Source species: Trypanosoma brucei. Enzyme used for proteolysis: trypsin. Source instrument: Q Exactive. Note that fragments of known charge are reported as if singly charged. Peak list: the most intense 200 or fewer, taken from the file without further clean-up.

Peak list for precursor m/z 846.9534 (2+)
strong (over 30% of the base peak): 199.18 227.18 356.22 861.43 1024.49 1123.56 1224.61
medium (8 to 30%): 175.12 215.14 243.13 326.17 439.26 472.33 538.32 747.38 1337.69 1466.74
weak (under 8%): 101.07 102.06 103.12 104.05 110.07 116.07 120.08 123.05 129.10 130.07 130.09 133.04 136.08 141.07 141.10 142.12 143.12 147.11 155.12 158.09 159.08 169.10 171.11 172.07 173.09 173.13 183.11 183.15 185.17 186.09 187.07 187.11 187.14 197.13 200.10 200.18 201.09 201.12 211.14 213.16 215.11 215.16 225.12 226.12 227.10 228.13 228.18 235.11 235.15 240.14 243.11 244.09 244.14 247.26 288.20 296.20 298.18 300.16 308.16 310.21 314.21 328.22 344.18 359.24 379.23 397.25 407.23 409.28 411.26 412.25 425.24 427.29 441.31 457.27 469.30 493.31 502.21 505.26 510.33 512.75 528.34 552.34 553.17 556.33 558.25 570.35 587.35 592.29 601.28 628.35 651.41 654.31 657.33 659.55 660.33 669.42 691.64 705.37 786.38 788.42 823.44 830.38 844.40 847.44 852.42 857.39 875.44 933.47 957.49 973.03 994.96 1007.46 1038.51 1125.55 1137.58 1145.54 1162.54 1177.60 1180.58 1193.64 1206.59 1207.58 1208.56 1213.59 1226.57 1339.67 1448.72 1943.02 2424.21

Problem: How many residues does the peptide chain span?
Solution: Residue count: 14.

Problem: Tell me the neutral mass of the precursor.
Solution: 1691.892 Da, which is the difference m/z − 1.00728 multiplied by 2.

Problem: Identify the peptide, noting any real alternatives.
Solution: LLELTVYNC[+57.0215]DLAIR (confidence 0.99)

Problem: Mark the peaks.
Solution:
| m/z | ion |
|---|---|
| 175.12 | y1 |
| 288.20 | y2 |
| 359.24 | y3 |
| 472.33 | y4 |
| 587.35 | y5 |
| 747.38 | y6 |
| 861.43 | y7 |
| 1024.49 | y8 |
| 512.75 | y8(2+) |
| 1123.56 | y9 |
| 1224.61 | y10 |
| 1337.69 | y11 |
| 1466.74 | y12 |
| 227.18 | b2 |
| 356.22 | b3 |
| 469.30 | b4 |
| 570.35 | b5 |
| 669.42 | b6 |
| 158.09 | y1-NH3 |
| 844.40 | y7-NH3 |
| 1007.46 | y8-NH3 |
| 1206.59 | y10-H2O |
| 1207.58 | y10-NH3 |
| 1448.72 | y12-H2O |
| 552.34 | b5-H2O |
| 651.41 | b6-H2O |
| 199.18 | a2 |
| 328.22 | a3 |
| 441.31 | a4 |
| 173.13 | TV-CO internal |
| 183.11 | TV-H2O internal |
| 187.14 | LT-CO internal |
| 197.13 | LT-H2O internal |
| 201.12 | TV internal |
| 215.14 | LT internal |
| 225.12 | LE-H2O internal |
| 243.13 | LE internal |
| 296.20 | LTV-H2O internal |
| 300.16 | DLA internal |
| 314.21 | LTV internal |
| 326.17 | ELT-H2O internal |
| 344.18 | ELT internal |
| 457.27 | LELT internal |
| 553.17 | YNC[+57.0215]D internal |
| 102.06 | imm(E) |
| 133.04 | imm(C(cam)) |
| 136.08 | imm(Y) |
| 200.18 | a2 isotope |
| 228.18 | b2 isotope |
| 244.14 | LE internal isotope |